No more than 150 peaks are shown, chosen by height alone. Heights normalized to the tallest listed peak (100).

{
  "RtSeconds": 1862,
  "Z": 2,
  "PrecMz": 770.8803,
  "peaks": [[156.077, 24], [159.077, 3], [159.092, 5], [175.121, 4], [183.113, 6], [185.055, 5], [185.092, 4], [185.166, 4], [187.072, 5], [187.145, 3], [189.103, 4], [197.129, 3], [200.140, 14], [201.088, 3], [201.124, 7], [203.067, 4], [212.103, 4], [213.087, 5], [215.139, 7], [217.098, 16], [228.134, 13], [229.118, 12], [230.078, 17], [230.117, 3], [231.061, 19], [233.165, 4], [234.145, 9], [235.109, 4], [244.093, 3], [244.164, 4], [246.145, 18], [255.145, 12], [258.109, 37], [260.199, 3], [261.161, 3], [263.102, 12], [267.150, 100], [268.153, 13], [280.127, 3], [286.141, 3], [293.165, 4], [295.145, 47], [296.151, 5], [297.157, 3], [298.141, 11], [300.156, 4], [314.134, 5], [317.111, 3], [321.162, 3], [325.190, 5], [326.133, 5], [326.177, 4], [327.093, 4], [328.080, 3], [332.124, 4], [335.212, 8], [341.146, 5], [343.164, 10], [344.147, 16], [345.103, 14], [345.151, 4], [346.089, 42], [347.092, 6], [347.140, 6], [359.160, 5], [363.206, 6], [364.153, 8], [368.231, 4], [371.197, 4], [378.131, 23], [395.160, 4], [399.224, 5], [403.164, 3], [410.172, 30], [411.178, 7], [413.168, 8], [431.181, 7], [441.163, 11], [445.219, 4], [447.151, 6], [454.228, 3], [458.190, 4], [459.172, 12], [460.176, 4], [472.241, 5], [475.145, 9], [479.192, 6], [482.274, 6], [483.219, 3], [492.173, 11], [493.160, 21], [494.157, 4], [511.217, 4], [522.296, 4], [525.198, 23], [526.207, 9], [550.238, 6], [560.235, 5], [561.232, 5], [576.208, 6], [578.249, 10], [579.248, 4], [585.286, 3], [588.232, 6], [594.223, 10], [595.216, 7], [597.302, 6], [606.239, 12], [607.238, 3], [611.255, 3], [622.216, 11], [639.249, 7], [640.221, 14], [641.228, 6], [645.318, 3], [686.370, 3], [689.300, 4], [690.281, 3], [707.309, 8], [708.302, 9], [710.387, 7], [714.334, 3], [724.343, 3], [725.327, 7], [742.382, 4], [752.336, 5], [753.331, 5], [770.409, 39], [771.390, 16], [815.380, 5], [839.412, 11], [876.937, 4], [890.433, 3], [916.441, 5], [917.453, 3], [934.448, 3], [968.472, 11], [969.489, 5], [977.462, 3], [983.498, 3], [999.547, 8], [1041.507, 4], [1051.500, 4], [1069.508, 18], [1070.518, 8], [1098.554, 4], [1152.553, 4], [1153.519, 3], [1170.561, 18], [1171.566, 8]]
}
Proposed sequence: AGELTTEEIDNIVH
Est. probability: 99%
PTMs: none
Molecular formula: C65H105N17O26
Calculated mass: 1539.7417 Da
Error: +2.8 ppm
Intensity explained: 14%
Bonds covered: 10 of 13
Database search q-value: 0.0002
Neutral mass: 1539.746 Da
Cleavage: one end was not made by the enzyme
What each peak is:
156.077  y1
255.145  y2
368.231  y3
482.274  y4
597.302  y5
710.387  y6
968.472  y8
1069.508  y9
1170.561  y10
258.109  b3
371.197  b4
472.241  b5
1051.500  y9-H2O
1152.553  y10-H2O
454.228  b5-H2O
230.117  a3
1070.518  y9 M+1
1171.566  y10 M+1

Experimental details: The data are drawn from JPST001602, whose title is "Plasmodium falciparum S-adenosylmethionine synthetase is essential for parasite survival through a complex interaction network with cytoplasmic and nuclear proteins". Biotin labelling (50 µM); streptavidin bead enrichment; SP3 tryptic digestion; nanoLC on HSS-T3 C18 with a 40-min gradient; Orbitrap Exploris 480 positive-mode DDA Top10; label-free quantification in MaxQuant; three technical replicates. Experimental condition: organism: Plasmodium falciparum; strain: NF54; extract: streptavidin pull-down of biotinylated proteins; method: nanoLC-MS/MS Orbitrap Exploris 480 DDA positive mode. Peptides were generated by digestion with trypsin. Precursors were fragmented using HCD.